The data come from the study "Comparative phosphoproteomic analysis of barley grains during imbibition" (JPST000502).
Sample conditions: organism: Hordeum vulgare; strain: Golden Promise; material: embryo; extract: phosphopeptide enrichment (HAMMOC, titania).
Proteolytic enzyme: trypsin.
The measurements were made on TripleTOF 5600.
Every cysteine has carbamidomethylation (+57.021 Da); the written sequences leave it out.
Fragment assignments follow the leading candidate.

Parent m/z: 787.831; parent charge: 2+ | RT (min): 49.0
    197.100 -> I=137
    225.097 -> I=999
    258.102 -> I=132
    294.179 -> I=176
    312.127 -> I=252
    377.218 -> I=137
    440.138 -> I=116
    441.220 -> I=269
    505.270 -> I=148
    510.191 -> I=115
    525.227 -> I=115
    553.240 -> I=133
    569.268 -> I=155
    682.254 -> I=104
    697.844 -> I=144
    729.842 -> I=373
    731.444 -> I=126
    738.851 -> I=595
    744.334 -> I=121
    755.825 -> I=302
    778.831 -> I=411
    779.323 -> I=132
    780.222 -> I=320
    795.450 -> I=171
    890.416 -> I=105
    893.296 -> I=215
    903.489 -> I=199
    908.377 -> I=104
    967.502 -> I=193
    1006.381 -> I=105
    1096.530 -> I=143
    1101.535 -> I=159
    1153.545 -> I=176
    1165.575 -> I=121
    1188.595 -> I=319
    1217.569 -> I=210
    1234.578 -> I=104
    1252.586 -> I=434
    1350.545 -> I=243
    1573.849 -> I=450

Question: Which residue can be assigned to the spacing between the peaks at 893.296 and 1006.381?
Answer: gap=113.085; residue=leucine or isoleucine (L/I); residue mass=113.084

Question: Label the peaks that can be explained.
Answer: 197.100 is a2, 225.097 is b2, 294.179 is y2, 312.127 is b3, 377.218 is y3-CH4SO, 441.220 is y3, 505.270 is y4-CH4SO, 510.191 is b5-H3PO4, 569.268 is y4, 682.254 is b7-H3PO4, 731.444 is y6-CH4SO, 738.851 is precursor-H3PO4^2, 755.825 is precursor-CH4SO^2, 778.831 is precursor-H2O^2, 779.323 is precursor-NH3^2, 780.222 is b7, 795.450 is y6, 893.296 is b8, 903.489 is y8-CH4SO, 967.502 is y8, 1006.381 is b9, 1096.530 is y9, 1165.575 is y10-H3PO4, 1252.586 is y11-H3PO4, 1350.545 is y11

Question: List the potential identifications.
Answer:
1. SHSS(+79.97)EGDLLQM(+15.99)FK | 0.95

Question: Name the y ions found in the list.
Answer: y2, y3, y4, y6, y8, y9 and y11.

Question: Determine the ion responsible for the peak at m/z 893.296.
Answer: You are looking at b8 at m/z 893.296, which corresponds to the first 8 residues (SHSSEGDL), charge 1+.